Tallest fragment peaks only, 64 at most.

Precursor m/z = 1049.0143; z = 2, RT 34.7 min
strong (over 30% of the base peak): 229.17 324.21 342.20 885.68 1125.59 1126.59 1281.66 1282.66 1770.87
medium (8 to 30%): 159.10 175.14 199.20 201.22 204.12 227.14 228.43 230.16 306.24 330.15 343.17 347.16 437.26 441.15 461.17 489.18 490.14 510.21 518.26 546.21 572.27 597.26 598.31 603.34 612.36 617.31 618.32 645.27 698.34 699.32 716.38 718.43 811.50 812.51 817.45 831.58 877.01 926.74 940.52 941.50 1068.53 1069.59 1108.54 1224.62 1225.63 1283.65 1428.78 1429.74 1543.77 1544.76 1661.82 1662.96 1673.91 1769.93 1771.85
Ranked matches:
1. VEVPEDFGVGQEITSYTAR: very strong
Mods: none; Calculated monoisotopic mass: 2096.0062 Da; Precursor mass error: +3.7 ppm; Bonds covered: 15 of 18; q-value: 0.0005; Protein's organism: Mus musculus
What each peak is: y_1 at 175.14; a_2 at 201.22; b_2 at 229.17; y_3-NH3 at 330.15; y_3 at 347.16; y_4 at 510.21; y_5 at 597.26; y_6 at 698.34; y_6 isotope at 699.32; y_7 at 811.50; y_7 isotope at 812.51; y_16 2+ at 885.68; y_8 at 940.52; y_8 isotope at 941.50; y_9 at 1068.53; y_9 isotope at 1069.59; y_10-NH3 at 1108.54; y_10 at 1125.59; y_10 isotope at 1126.59; y_11 at 1224.62; y_11 isotope at 1225.63; y_12 at 1281.66; y_12 isotope at 1282.66; y_13 at 1428.78; y_13 isotope at 1429.74; y_14 at 1543.77; y_14 isotope at 1544.76; y_16 at 1769.93; y_16 isotope at 1770.87

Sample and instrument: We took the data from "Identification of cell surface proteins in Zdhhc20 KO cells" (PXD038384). The sample was prepared from Mus musculus. Recorded for this sample: material: pancreatic cancer cells; genotype: wild type (parental); extract: cell surface biotinylation enrichment. The proteins had been digested by trypsin. Instrument used: Orbitrap Fusion Lumos. Fragmentation used: HCD. Expect fragment mass errors of up to 0.5 m/z.